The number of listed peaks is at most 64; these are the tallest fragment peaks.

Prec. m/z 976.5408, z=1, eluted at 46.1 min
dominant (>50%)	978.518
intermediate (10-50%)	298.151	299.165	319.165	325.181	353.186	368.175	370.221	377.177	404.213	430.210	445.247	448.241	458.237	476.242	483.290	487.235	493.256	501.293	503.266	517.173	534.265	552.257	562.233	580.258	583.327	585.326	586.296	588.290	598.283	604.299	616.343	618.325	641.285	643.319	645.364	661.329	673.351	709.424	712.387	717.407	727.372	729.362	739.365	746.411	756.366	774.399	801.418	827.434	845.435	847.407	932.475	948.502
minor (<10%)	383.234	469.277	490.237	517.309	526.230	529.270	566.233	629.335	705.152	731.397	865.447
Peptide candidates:
1. TQFVQGLAL (near certain)
Modified residues: none
Molecular formula: C45H73N11O13
Calculated monoisotopic mass: 975.5389 Da
Precursor mass error: -5.5 ppm
Bond coverage: 6 of 8
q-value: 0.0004
Protein: AP-1 complex subunit gamma-1 (AP1G1, O43747)
Protein positions: 115-123
Neutral mass: 975.534 Da
Residues the ladder does not order: T1-F3
Peak annotations: 501.293 y5, 377.177 b3, 661.329 b6, 643.319 b6-H2O, 845.435 b8, 827.434 b8-H2O, 746.411 a7, 476.242 b4, 448.241 a4, 774.399 b7, 299.165 int QGL, 604.299 b5, 583.327 y6-NH3, 586.296 b5-H2O, 458.237 b4-H2O

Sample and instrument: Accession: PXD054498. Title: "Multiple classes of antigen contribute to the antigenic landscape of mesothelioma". organism=Homo sapiens. The study maps the HLA class I immunopeptidome of mesothelioma to find candidate vaccine antigens such as cancer-testis antigens, endogenous retrovirus peptides and modified peptides. This deposit holds four pleural effusion cell samples, one per patient with epithelioid mesothelioma, each analysed once; there is no control group. Experimental condition: material: pleural effusion cells; clinical group: epithelioid malignant pleural mesothelioma; extract: HLA class I peptides (W6/32 immunoprecipitation). No protease digestion was performed before the peptides were measured. The measurements were made on Bruker Daltonics timsTOF series.